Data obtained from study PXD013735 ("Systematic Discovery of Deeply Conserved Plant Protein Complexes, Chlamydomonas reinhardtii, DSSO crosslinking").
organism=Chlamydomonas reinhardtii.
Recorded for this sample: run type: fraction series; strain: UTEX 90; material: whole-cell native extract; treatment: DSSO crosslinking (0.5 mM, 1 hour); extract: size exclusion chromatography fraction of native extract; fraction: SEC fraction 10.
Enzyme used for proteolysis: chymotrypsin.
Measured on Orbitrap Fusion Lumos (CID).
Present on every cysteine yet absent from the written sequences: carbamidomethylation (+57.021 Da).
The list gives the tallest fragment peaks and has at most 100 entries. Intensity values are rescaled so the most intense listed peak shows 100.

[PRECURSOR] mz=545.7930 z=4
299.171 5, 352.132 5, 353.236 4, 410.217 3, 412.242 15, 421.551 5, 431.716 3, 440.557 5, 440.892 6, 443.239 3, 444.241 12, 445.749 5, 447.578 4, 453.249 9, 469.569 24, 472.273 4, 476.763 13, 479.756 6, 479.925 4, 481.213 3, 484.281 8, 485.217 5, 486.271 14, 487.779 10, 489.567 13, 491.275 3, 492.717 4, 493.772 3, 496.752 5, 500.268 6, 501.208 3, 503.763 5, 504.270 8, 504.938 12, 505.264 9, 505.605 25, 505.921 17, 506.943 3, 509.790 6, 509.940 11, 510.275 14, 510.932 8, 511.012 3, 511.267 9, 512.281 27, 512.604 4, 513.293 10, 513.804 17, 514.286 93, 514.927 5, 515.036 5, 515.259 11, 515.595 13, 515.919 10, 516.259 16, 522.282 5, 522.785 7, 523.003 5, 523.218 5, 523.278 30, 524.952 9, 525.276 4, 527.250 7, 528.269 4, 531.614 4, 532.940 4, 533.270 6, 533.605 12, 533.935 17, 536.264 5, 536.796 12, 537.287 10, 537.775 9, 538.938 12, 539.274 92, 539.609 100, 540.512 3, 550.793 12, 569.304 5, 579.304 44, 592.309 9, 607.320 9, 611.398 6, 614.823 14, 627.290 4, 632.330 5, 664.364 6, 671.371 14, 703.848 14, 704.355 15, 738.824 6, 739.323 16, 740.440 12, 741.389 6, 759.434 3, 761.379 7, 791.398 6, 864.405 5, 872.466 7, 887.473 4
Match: ASLRADAPAVAGGGGGGAAAGAGKKAA (prob. 60%)
Annotation: {"y17+++": 410.217, "y18+++": 443.239, "b10++": 476.763, "y13++": 493.772, "b11++": 512.281, "y14++": 522.282, "y15++": 550.793, "b13++": 569.304, "y16++": 579.304, "y17++": 614.823}